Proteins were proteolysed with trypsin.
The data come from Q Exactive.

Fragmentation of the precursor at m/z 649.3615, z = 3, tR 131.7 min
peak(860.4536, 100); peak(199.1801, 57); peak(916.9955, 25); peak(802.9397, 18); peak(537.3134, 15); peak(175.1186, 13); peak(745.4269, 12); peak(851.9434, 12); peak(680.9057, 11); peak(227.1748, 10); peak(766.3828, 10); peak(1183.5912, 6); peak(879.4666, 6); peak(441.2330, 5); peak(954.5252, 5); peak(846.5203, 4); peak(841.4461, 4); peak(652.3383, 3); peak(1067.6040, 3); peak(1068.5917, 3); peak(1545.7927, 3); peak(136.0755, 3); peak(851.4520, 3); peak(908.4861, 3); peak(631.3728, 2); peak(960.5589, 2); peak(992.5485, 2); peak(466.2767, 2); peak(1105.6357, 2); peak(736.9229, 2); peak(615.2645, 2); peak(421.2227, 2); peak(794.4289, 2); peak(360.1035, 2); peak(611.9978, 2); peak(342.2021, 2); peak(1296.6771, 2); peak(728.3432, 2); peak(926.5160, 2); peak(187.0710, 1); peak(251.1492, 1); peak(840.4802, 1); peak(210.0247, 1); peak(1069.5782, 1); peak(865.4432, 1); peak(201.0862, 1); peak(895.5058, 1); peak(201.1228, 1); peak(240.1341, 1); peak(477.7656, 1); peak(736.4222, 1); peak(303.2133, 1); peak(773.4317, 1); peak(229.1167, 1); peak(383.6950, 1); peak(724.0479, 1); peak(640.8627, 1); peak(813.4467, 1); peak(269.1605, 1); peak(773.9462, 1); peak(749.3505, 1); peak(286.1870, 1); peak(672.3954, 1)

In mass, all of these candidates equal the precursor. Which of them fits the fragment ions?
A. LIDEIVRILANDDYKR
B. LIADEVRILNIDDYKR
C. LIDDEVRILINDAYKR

Answer: C
Matching b and y ions: 8 for A, 6 for B and 24 for C.

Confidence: 99%
Peak annotations: 175.1186 y1 | 303.2133 y2 | 466.2767 y3 | 537.3134 y4 | 269.1605 y4 2+ | 652.3383 y5 | 766.3828 y6 | 383.6950 y6 2+ | 879.4666 y7 | 992.5485 y8 | 1105.6357 y9 | 631.3728 y10 2+ | 680.9057 y11 2+ | 745.4269 y12 2+ | 802.9397 y13 2+ | 860.4536 y14 2+ | 916.9955 y15 2+ | 227.1748 b2 | 342.2021 b3 | 841.4461 b7 | 421.2227 b7 2+ | 954.5252 b8 | 477.7656 b8 2+ | 1067.6040 b9 | 286.1870 y2-NH3 | 749.3505 y6-NH3 | 672.3954 y11-NH3 2+ | 736.4222 y12-H2O 2+ | 794.4289 y13-NH3 2+ | 851.4520 y14-H2O 2+ | 851.9434 y14-NH3 2+ | 908.4861 y15-NH3 2+ | 199.1801 a2 | 813.4467 a7 | 187.0710 int. DA | 201.1228 int. ID-CO | 229.1167 int. ID | 360.1035 int. DDE | 136.0755 imm Y | 736.9229 y12-H2O 2+ isotope